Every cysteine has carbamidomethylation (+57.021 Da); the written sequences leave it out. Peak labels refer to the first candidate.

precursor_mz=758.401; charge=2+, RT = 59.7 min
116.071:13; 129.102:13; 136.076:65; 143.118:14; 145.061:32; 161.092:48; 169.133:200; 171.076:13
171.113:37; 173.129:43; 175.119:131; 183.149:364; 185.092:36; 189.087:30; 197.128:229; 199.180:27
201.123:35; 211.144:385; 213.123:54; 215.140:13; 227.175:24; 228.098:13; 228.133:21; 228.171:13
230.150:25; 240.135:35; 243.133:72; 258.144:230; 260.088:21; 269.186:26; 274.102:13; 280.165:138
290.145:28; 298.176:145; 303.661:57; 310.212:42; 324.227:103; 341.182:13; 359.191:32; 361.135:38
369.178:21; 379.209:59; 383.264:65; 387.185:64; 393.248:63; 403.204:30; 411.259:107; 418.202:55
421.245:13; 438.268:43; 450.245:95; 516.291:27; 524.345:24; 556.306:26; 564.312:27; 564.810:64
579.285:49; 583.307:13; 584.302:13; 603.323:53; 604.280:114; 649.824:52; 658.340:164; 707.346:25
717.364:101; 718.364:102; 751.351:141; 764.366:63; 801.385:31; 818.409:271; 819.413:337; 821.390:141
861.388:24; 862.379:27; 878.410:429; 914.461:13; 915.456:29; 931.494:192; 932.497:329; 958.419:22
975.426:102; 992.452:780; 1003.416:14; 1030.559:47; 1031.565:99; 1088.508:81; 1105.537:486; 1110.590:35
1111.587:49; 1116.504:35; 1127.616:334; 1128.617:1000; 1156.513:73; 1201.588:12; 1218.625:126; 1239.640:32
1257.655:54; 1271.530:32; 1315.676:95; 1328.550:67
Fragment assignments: 175.119 -> y1, 379.209 -> y3, 450.245 -> y4, 579.285 -> y5, 707.346 -> y6, 764.366 -> y7, 821.390 -> y8, 878.410 -> y9, 992.452 -> y10, 1105.537 -> y11, 1218.625 -> y12, 1315.676 -> y13, 658.340 -> y13^2+, 201.123 -> b2, 298.176 -> b3, 411.259 -> b4, 524.345 -> b5, 861.388 -> y9-17, 975.426 -> y10-17, 1088.508 -> y11-17, 1201.588 -> y12-17, 649.824 -> y13-17^2+, 280.165 -> b3-18, 393.248 -> b4-18, 173.129 -> a2, 383.264 -> a4, 324.227 -> internal PLL, 438.268 -> internal PLLN
Candidate: ISPLLNGGGQEAGFR (confidence 99%)
Modified residues: none
Monoisotopic mass: 1514.7841 Da
Bonds covered: 12 of 14
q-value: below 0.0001
Precursor neutral mass: 1514.787 Da
Residues the ladder does not order: I1-S2, G13-F14
Probably co-isolated: TSGDYNQFWQDR, charge 2, m/z 758.83; its peaks: 189.087 -> b2, 290.145 -> y2, 361.135 -> b4, 418.202 -> y3, 604.280 -> y4, 751.351 -> y5, 1156.513 -> y8

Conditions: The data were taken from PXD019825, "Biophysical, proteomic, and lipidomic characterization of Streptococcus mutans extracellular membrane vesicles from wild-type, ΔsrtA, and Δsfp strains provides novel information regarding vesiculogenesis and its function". The sample under study is from Streptococcus mutans serotype C. Digestion enzyme: trypsin. The instrument was Q Exactive HF.